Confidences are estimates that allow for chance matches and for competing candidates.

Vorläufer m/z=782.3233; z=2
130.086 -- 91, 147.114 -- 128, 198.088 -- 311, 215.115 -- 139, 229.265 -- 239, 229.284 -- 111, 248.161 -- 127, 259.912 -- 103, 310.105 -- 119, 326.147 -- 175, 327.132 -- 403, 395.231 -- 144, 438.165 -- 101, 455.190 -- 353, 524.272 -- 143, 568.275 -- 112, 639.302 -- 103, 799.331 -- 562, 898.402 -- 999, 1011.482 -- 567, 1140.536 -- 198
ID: AGS[+79.9663]QEIVC[+57.0215]DEFTK
Estimated probability: 99%
PTMs: phosphorylation on S3 and carbamidomethylation on C8; Calculated monoisotopic mass: 1562.6324 Da; Precursor error: -0.2 ppm; Cleavages seen: 9 of 12; Neutral mass: 1562.632 Da; Order taken from the database: A1-Q4
Fragment ions: 130.086 is y1-17, 147.114 is y1, 198.088 is b3-98, 248.161 is y2, 326.147 is b4-98, 395.231 is y3, 455.190 is b5-98, 524.272 is y4, 568.275 is b6-98, 639.302 is y5, 799.331 is y6, 898.402 is y7, 1011.482 is y8, 1140.536 is y9

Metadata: The sample was sourced from Caenorhabditis elegans. Sample details: material: whole animals, neuronal proteins labelled by TurboID; genotype: pan-neuronal pkc-1(A160E) gain of function; pan-neuronal TurboID; time: young adult; extract: streptavidin-enriched proteins, phosphopeptides. The protease here was trypsin. Fragmentation by HCD; spectra measured on Q Exactive HF.